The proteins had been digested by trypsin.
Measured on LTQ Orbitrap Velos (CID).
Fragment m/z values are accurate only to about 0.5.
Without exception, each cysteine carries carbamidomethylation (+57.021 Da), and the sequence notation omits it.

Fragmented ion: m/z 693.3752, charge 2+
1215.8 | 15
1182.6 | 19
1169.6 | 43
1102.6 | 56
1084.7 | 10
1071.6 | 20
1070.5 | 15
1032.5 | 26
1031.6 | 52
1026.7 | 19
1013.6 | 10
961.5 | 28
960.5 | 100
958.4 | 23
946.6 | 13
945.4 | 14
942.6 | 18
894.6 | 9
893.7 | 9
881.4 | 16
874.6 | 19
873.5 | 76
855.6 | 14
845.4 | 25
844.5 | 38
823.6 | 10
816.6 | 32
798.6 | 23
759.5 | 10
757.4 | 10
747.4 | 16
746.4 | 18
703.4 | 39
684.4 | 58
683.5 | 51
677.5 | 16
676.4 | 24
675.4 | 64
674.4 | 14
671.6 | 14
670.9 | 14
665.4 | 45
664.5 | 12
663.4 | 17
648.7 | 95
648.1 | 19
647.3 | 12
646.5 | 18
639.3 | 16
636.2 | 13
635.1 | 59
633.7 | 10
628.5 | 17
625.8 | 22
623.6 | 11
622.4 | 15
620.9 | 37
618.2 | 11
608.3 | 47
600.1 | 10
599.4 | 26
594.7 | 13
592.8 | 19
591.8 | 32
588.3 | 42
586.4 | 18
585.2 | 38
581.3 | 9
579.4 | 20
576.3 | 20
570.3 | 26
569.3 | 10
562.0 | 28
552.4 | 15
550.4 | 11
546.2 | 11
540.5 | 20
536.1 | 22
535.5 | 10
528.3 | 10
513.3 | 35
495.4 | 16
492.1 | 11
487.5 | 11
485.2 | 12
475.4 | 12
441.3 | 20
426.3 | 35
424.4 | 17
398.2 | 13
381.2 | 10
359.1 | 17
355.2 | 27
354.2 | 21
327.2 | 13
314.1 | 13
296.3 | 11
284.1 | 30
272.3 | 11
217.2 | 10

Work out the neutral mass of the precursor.
1384.736 Da, obtained as 2 × (m/z − 1.00728).

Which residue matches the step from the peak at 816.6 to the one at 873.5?
The peaks are 56.9 apart, matching glycine (G) with residue mass 57.0.

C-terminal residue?
Valine [V].

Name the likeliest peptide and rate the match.
1. AVLAASGLDFSHVV (0.99)

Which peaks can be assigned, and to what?
960.5 [y9] | 873.5 [y8] | 635.1 [b13^2+] | 684.4 [precursor-H2O^2+] | 1102.6 [y11] | 1031.6 [y10] | 683.5 [b8] | 608.3 [y12^2+] | 665.4 [b8-H2O] | 1169.6 [b12] | 588.3 [y5] | 703.4 [y6] | 426.3 [b5] | 513.3 [b6] | 816.6 [y7] | 284.1 [b3] | 961.5 [y9 13C] | 355.2 [b4] | 570.3 [b7] | 798.6 [b9] | 354.2 [y3] | 441.3 [y4] | 874.6 [y8 13C] | 495.4 [b6-H2O] | 327.2 [a4] | 217.2 [y2]

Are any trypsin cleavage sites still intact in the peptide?
None.

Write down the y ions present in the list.
y2, y3, y4, y5, y6, y7, y8, y9, y10, y11 and y12.